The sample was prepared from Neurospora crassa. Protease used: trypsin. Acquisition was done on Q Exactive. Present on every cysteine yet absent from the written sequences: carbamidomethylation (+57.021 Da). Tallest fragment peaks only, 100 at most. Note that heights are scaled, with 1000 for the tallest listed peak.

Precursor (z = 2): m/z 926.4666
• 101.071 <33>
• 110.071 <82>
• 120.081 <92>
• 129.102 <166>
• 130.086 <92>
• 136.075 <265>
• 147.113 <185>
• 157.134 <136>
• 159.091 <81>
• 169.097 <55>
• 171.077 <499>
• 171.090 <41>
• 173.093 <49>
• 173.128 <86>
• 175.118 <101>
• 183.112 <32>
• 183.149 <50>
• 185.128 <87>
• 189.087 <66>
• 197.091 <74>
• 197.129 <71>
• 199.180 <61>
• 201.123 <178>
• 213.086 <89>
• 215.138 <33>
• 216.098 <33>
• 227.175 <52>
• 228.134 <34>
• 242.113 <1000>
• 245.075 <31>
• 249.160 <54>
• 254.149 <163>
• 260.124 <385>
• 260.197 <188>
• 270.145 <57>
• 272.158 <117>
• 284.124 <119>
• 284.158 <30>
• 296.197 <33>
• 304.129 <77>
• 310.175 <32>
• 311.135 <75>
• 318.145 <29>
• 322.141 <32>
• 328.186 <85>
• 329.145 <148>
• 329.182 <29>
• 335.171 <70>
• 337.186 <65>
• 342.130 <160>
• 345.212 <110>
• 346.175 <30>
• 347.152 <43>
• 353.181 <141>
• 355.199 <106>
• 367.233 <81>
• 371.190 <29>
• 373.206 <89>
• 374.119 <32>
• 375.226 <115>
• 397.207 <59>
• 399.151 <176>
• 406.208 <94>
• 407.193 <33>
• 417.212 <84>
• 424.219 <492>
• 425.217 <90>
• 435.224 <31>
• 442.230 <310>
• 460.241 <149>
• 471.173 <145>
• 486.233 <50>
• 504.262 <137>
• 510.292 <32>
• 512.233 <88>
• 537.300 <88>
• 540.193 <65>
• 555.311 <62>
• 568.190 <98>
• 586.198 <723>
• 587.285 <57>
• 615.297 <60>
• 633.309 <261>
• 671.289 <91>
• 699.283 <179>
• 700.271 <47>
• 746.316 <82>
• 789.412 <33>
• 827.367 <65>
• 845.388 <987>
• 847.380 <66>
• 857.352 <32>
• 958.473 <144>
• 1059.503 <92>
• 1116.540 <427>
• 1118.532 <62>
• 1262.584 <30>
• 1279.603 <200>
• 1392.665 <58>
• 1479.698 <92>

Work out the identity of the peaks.
y1 at 147.113, y2 at 260.197, y3 at 375.226, y4 at 504.262, y5 at 633.309, y7 at 845.388, y8 at 958.473, y10 at 1116.540, y11 at 1279.603, b2 at 189.087, b3 at 260.124, b4 at 373.206, b5 at 460.241, y1-H2O at 129.102, y1-NH3 at 130.086, y5-H2O at 615.297, y11-NH3 at 1262.584, b2-H2O at 171.077, b3-H2O at 242.113, b4-H2O at 355.199, b5-H2O at 442.230, b6-H2O at 555.311, a4 at 345.212, internal AI-CO at 157.134, internal TA at 173.093, internal IS-CO at 173.128, internal IS-H2O at 183.112, internal AI at 185.128, internal TL-H2O at 197.129, internal IS at 201.123, internal PD at 213.086, internal TL at 215.138, internal DE at 245.075, internal AIS-H2O at 254.149, internal AIS at 272.158, internal YGT-H2O at 304.129, internal YGT at 322.141, internal PDE at 342.130, internal DEE at 374.119, internal LYGT at 435.224, internal PDEE at 471.173, internal PDEED at 586.198, internal PDEEDI at 699.283, Imm-Y at 136.075

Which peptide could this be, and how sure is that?
STAISLYGTLPDEEDIK
ID confidence: 0.99

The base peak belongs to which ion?
Peak at m/z 242.113, assigned b3-H2O: the first 3 residues (STA), charge 1+ after loss of water.

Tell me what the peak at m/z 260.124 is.
m/z: 260.124 | Ion: b3 | Description: the first 3 residues (STA), charge 1+

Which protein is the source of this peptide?
Elongation factor 2 (cot-3, Q96X45), residues 72 to 88.

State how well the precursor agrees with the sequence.
The calculated value is m/z 926.4647, and the resulting error is +2.0 ppm.